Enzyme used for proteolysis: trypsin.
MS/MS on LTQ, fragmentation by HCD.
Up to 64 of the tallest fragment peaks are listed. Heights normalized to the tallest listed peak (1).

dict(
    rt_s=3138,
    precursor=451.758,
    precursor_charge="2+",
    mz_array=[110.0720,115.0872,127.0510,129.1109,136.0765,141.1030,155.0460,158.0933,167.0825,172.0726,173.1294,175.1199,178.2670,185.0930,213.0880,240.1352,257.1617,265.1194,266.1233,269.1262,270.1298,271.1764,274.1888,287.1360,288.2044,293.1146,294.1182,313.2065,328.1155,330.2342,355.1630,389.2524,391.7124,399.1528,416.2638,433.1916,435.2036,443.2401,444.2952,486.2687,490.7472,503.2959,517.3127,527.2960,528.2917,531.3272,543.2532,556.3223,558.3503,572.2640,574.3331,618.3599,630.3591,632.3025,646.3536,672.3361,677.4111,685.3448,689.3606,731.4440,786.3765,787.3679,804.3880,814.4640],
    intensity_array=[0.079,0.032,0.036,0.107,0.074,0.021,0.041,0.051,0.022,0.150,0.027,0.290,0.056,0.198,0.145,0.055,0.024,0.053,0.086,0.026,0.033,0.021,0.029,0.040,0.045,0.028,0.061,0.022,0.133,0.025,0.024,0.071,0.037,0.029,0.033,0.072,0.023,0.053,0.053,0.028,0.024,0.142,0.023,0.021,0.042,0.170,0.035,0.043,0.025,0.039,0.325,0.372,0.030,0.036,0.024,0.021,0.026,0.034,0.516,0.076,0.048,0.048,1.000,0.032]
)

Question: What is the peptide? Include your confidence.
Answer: GNISSGLVR
Certainty: very high, 99%
Competing matches: -

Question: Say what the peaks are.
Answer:
175.1199,y1
274.1888,y2
444.2952,y4
531.3272,y5
618.3599,y6
731.4440,y7
172.0726,b2
158.0933,y1-NH3
155.0460,b2-NH3
355.1630,b4-NH3
257.1617,a3

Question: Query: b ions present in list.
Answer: b2.

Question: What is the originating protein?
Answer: Hypothetical conserved protein (RHE_CH03563, Q2K4B7), residues 147 to 155.

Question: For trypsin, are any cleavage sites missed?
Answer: No.